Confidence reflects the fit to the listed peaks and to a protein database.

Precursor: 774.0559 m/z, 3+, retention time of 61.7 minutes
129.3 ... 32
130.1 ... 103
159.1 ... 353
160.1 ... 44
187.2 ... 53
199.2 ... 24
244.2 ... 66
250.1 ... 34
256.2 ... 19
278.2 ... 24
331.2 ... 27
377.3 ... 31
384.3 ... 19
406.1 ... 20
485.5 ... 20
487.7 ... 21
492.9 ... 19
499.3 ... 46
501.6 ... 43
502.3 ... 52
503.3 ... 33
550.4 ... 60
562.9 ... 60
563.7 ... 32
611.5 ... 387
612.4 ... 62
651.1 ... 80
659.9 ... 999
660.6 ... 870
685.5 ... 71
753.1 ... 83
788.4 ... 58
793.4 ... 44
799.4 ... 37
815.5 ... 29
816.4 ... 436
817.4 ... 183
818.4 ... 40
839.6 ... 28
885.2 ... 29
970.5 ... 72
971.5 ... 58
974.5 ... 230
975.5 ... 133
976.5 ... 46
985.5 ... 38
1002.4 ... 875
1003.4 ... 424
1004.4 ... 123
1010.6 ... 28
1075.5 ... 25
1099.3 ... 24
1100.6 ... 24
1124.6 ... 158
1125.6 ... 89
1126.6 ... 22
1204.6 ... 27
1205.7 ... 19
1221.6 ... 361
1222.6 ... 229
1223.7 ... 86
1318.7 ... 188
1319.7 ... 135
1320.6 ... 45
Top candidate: RQVDEGMWPPPNNLLNQSPK
Conf.: 99%
Other possibilities: none close
PTMs: none
Monoisotopic mass: 2319.1430 Da
Mass error: +1.2 ppm
Intensity explained: 72%
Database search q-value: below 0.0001
Source protein: SRC kinase signaling inhibitor 1 (Srcin1, Q9QWI6)
Residues: 894-913
Species: Mus musculus
Marked peaks:
244.2 y2
331.2 y3
1124.6 y10
562.9 y10²⁺
1221.6 y11
611.5 y11²⁺
1318.7 y12
659.9 y12²⁺
753.1 y13²⁺
384.3 b3
499.3 b4
250.1 b4²⁺
685.5 b6
816.4 b7
1002.4 b8
550.4 b9²⁺
130.1 y1-NH3
1204.6 y11-NH3
651.1 y12-H2O²⁺
985.5 b8-NH3
788.4 a7
974.5 a8
159.1 immonium W
817.4 b7 13C
1003.4 b8 13C
1125.6 y10 13C
1205.7 y11-NH3 13C
1222.6 y11 13C
1319.7 y12 13C

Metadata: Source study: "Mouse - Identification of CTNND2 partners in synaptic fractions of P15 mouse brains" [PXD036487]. The biological material was derived from Mus musculus. Brain subcellular fractionation gave CHAPS-solubilised synaptic membranes; co-IP used anti-CTNND2 or IgG cross-linked to protein G magnetic beads; on-bead trypsin/LysC digestion; C18 StageTip desalting; LC-MS/MS on an Orbitrap Fusion. Protein cleavage by trypsin. Instrument: Orbitrap Fusion; fragmentation: HCD. Fragments were measured at unit resolution, so match them within 0.5 m/z.